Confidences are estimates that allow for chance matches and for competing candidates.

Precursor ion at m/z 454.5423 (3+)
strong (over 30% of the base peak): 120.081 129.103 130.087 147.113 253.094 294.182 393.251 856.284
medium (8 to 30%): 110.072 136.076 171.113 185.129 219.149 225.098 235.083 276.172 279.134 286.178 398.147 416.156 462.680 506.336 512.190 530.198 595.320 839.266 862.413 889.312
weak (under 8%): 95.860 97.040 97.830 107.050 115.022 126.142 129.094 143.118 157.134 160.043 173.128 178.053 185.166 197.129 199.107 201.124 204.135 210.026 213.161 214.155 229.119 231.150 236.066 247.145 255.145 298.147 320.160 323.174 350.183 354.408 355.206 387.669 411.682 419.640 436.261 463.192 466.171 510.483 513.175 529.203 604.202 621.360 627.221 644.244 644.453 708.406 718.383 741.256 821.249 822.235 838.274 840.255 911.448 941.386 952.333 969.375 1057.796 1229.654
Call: DHYNNN[-17.0265]DIVFK (confidence 0.70); none of these (confidence 0.30)
Measured neutral mass: 1360.605 Da
Labelled peaks: H immonium at 110.072, F immonium at 120.081, y1-H2O at 129.103, y1-NH3 at 130.087, Y immonium at 136.076, y1 at 147.113, IV-CO internal at 185.166, y3++ at 197.129, DI-CO internal at 201.124, IV internal at 213.161, VF-CO internal at 219.149, a2 at 225.098, DI internal at 229.119, b2-H2O at 235.083, VF internal at 247.145, b2 at 253.094, y2-H2O at 276.172, y2 at 294.182, y3 at 393.251, b3-H2O at 398.147, b3 at 416.156, b7-H2O++ at 419.640, y4 at 506.336, b4-H2O at 512.190, b4-NH3 at 513.175, b4 at 530.198, y5 at 621.360, b5-NH3 at 627.221, b5 at 644.244, y6 at 718.383, b6 at 741.256, b7-H2O at 838.274, b7-NH3 at 839.266, b7 at 856.284, b8-NH3 at 952.333, b8 at 969.375

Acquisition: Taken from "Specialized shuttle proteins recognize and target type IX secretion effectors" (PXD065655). The specimen is from Flavobacterium johnsoniae. Sample details: strain: CJ1827 (streptomycin-resistant derivative of ATCC 17061); material: cell lysate; medium: Casitone Yeast Extract (CYE); extract: anti-GFP co-immunoprecipitation after DSSO cross-linking. The protein sample was treated with trypsin for digestion. The experiment used Q Exactive Plus as its mass spectrometer. The software merged each recognised isotope cluster into one peak at charge 1.